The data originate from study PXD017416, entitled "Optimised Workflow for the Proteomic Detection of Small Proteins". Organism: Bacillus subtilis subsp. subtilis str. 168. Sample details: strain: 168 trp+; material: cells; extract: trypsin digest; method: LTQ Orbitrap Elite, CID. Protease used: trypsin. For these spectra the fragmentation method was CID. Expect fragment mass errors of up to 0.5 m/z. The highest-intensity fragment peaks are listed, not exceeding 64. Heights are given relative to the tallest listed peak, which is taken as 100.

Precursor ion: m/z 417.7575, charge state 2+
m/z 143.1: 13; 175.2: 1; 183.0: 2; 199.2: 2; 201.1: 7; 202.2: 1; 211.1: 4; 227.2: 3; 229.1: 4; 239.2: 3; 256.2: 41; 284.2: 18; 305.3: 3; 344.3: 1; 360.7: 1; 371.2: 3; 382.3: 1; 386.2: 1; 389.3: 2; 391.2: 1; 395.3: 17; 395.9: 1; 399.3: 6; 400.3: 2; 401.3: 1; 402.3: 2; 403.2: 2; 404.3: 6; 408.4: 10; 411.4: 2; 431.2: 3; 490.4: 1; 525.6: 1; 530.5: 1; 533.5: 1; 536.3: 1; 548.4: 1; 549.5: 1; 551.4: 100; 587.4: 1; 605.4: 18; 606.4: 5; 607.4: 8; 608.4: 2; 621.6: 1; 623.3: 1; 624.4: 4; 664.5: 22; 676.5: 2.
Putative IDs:
1) (+57.02)-ILFVGTK (prob. 0.85)
Modifications: carbamidomethylation on the N-terminus | Molecular formula: C40H67N9O10 | Theoretical neutral mass: 833.5011 Da | Explained intensity: 61% | Backbone bonds with an ion: 4 of 6 | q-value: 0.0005 | Measured neutral mass: 833.500 Da | Order not fixed by the main ion series: G5-K7
Matched peaks:
- 305.3: y(3)+ +GTK
- 404.3: y(4)+ +V
- 551.4: y(5)+ +F
- 664.5: y(6)+ +L
- 284.2: b(2)+ +(+57.02)-IL
- 431.2: b(3)+ +F
- 143.1: a(1)+
- 256.2: a(2)+
- 403.2: a(3)+